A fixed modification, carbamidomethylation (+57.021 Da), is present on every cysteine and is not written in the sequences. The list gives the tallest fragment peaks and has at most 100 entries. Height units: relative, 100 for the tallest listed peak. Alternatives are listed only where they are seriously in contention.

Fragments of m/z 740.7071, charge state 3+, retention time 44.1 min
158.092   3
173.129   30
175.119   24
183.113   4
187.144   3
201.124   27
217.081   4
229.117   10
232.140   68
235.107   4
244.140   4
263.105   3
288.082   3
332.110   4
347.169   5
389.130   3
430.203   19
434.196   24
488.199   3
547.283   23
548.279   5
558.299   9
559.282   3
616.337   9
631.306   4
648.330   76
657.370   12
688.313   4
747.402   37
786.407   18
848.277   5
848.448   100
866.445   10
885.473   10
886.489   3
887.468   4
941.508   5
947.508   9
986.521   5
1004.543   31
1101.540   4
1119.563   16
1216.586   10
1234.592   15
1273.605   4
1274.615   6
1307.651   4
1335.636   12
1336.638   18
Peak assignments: y1 +R 175.119, y2 +G 232.140, y3 +D 347.169, y4 +S 434.196, y5 +L 547.283, y6 +T 648.330, y7 +V 747.402, y8 +T 848.448, y9 +V 947.508, y10 +G 1004.543, y11 +D 1119.563, y12 +D 1234.592, y13 +T 1335.636, b2 +SR 244.140, b3²⁺ +A 158.092, b4 +D 430.203, b5 +K 558.299, b6 +V 657.370, b7 +E 786.407, b8 +V 885.473, b9 +T 986.521, b10 +D 1101.540, b11 +D 1216.586, b12 +G 1273.605, y6-NH3 631.306, internal-VT-CO 173.129, internal-VT-H2O 183.113, internal-VT 201.124, internal-TD 217.081, internal-VE 229.117, internal-DDG 288.082, internal-TDD 332.110, internal-TDDG 389.130, b12 isotope 1274.615, y13 isotope 1336.638
Best hit: SRADKVEVTDDGVTVTLSDGR (confidence 0.99)
Modified residues: none
Molecular formula: C90H154N28O37
Calculated mass: 2219.1030 Da
Explained intensity: 91%
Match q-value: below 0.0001

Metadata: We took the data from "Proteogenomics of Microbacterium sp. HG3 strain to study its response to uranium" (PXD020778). Sample species: Microbacterium sp. Conditions of this sample: strain: HG3. Digest: trypsin. Measured on Q Exactive HF.